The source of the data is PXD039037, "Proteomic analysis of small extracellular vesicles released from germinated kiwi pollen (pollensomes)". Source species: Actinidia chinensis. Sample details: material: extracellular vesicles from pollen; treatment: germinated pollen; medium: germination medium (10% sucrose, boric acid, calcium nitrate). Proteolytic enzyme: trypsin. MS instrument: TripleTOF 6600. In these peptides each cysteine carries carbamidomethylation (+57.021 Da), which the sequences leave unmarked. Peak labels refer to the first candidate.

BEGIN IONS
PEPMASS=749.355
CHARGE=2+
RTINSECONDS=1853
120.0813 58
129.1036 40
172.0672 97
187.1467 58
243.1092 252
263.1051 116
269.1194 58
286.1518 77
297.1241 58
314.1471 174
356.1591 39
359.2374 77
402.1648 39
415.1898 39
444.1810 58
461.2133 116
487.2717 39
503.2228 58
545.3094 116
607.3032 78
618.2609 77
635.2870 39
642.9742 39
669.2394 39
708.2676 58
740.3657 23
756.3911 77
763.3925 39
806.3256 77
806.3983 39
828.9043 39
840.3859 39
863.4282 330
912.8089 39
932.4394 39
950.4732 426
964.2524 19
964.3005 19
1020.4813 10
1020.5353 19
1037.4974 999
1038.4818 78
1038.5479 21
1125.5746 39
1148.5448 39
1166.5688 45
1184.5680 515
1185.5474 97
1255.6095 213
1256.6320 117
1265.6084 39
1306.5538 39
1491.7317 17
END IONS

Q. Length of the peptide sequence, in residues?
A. The peptide has 15 residues.

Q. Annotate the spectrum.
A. 120.0813 -> imm(F), 243.1092 -> b3, 286.1518 -> a4, 297.1241 -> b4-NH3, 314.1471 -> b4, 359.2374 -> y3, 444.1810 -> b5-NH3, 461.2133 -> b5, 545.3094 -> y5, 618.2609 -> b7-NH3, 635.2870 -> b7, 740.3657 -> precursor-H2O++, 863.4282 -> y8, 950.4732 -> y9, 1020.4813 -> y10-NH3, 1037.4974 -> y10, 1166.5688 -> y11-H2O, 1184.5680 -> y11, 1255.6095 -> y12, 1306.5538 -> b14-NH3

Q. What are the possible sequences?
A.
  GNAAFSSGNFADAIR - very high